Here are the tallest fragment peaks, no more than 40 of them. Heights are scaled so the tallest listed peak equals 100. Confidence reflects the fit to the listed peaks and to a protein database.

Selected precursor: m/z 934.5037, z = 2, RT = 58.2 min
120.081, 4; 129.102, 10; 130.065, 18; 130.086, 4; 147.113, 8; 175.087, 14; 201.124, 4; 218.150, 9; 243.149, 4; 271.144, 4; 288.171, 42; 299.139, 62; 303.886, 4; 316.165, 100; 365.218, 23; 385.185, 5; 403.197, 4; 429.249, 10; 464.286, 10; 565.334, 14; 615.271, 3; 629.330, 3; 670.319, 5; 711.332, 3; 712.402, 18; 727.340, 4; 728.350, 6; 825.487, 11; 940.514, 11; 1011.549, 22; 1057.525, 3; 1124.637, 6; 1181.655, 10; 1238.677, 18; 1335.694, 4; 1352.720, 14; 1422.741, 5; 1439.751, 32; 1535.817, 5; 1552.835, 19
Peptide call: LW(ox)ISNGGLADIFTVFAK - medium, 75%
Precursor neutral mass: 1866.993 Da
Ions assigned:
| m/z | ion |
|---|---|
| 316.17 | b2 |
| 288.17 | a2 |
| 1439.75 | y14 |
| 365.22 | y3 |
| 1011.55 | y9 |
| 1552.84 | y15 |
| 712.40 | y6 |
| 1238.68 | y12 |
| 565.33 | y5 |
| 1352.72 | y13 |
| 940.51 | y8 |
| 825.49 | y7 |
| 1181.66 | y11 |
| 464.29 | y4 |
| 429.25 | b3 |
| 129.10 | y1-H2O |
| 218.15 | y2 |
| 147.11 | y1 |
| 1124.64 | y10 |
| 385.19 | int. W(ox)IS-H2O |
| 1535.82 | y15-NH3 |
| 670.32 | b6-NH3 |
| 120.08 | immonium F |
| 201.12 | y2-NH3 |
| 403.20 | int. W(ox)IS |
| 130.09 | y1-NH3 |
| 727.34 | b7-NH3 |
| 1335.69 | y13-NH3 |

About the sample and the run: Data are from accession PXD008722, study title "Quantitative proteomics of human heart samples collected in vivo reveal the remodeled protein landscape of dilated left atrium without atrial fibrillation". This one is from Homo sapiens. Deep label-free proteomics of cardiac biopsies taken during mitral valve surgery from patients with mitral valve regurgitation and dilated left atrium but no atrial fibrillation, comparing right atrium, left atrium and left ventricle. These runs cover only right atrial biopsies from three individuals, each pre-fractionated into 12 high-pH fractions. Digestion of the proteins employed trypsin. MS2 spectra: HCD, acquired on Q Exactive.